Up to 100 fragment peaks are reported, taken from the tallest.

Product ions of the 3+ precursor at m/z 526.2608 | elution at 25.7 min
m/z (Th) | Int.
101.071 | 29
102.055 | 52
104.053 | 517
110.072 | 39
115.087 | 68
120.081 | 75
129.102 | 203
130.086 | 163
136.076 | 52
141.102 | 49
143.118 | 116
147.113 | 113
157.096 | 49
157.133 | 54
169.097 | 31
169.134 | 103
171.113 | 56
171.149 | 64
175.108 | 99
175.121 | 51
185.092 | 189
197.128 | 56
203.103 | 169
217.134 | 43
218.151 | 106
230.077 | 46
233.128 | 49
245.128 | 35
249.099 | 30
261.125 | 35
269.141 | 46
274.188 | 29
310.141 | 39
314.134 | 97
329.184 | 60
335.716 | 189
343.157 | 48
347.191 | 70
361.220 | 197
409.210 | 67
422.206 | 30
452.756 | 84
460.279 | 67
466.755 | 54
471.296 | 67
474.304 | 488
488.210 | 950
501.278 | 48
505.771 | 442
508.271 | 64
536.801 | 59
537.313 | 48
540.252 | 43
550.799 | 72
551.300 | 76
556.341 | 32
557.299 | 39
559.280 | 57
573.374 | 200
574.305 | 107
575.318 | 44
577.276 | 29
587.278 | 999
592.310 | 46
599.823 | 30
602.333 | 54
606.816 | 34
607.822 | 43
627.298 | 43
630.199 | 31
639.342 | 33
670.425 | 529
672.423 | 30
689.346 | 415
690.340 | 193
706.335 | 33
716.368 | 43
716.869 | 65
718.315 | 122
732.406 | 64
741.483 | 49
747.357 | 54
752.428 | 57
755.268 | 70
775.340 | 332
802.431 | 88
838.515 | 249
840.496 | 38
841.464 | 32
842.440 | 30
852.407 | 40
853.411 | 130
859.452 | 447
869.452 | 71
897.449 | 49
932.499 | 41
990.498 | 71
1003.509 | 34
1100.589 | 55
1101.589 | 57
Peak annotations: y1 +K (147.113), y2 +A (218.151), y3 +E (347.191), y4 +L (460.279), y6 +DN (689.346), y7 +L (802.431), y8 +G (859.452), y9 +M (990.498), b4 (488.210), b5 +V (587.278), b6 +M (718.315), b7 +G (775.340), y1-H2O (129.102), y1-NH3 (130.086), y3-H2O (329.184), y5-NH3 (557.299), a5 (559.280), imm. E (102.055), imm. M (104.053)
Interpretation: RDTDVMGLDNLEAK, very high
Modified residues: none; Molecular formula: C64H109N19O25S; Monoisotopic mass: 1575.7563 Da; Error: +2.7 ppm; Source protein: Bifunctional purine biosynthesis protein PurH (purH, B2URE6); Location: 375-388; Protein's organism: Akkermansia muciniphila; Observed mass: 1575.761 Da; Residues the ladder does not order: R1-D4, D9-N10
Another precursor seems to contribute: TTEPYGKKNPFPAPVLSVR (4+), giving b2 (203.103), y2 (274.188), y3 (361.220), y4 (474.304), y5 (573.374), y6 (670.425), y8 (838.515)

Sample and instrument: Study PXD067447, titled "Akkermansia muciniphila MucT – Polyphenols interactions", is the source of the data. The sample comes from Akkermansia muciniphila ATCC BAA-835. Proteins were digested with trypsin. Instrument: Orbitrap Exploris 480, HCD.